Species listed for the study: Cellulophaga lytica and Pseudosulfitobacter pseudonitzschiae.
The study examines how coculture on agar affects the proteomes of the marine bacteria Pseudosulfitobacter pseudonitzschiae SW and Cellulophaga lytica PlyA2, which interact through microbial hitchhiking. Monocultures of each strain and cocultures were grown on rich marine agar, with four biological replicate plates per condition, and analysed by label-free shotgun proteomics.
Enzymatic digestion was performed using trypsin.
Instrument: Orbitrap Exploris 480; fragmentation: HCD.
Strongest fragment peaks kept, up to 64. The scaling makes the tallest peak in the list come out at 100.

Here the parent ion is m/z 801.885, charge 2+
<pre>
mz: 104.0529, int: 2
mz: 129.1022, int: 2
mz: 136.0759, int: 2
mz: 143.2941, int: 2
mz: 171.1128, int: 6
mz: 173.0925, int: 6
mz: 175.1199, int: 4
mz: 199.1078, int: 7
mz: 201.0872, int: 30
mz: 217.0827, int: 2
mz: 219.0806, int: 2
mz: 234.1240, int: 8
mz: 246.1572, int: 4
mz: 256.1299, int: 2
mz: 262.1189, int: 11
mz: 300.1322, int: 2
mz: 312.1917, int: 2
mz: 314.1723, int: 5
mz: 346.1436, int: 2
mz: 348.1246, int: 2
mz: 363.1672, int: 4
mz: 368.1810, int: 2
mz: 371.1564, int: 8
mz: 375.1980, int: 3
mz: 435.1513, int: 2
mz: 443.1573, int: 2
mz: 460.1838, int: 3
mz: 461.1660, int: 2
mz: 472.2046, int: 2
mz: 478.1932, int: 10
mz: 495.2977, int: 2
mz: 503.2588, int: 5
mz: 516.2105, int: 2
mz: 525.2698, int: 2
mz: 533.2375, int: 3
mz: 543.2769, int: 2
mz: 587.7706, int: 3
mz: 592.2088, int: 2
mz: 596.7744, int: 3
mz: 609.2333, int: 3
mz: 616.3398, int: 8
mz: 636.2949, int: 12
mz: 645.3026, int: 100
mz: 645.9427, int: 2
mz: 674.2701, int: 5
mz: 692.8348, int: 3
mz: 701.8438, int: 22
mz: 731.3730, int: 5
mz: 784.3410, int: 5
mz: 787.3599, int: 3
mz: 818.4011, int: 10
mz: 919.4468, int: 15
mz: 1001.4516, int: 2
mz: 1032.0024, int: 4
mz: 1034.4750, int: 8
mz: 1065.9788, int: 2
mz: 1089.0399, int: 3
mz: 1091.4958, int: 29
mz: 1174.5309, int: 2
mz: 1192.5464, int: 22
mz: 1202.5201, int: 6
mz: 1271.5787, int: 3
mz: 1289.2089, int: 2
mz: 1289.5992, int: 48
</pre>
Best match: AELPTGDTSDIQEAR (prob. 99%)
Modified residues: none
Calculated monoisotopic mass: 1601.7533 Da
Share of listed intensity explained: 78%
Backbone bonds with an ion: 13 of 14
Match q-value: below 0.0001
Protein's organism: Cellulophaga lytica
Observed mass: 1601.755 Da
Residues the ladder does not order: A1-E2
Labelled peaks: 171.11 (int PT-CO); 173.09 (a2); 175.12 (y1); 199.11 (int PT); 201.09 (b2); 217.08 (int DT); 246.16 (y2); 256.13 (int PTG); 312.19 (int LPT); 314.17 (b3); 371.16 (int PTGD); 375.20 (y3); 472.20 (int PTGDT); 503.26 (y4); 587.77 (y11-H2O^2); 596.77 (y11^2); 616.34 (y5); 636.29 (y12-H2O^2); 645.30 (y12^2); 692.83 (y13-H2O^2); 701.84 (y13^2); 731.37 (y6); 818.40 (y7); 919.45 (y8); 1034.48 (y9); 1091.50 (y10); 1174.53 (y11-H2O); 1192.55 (y11); 1271.58 (y12-H2O); 1289.60 (y12)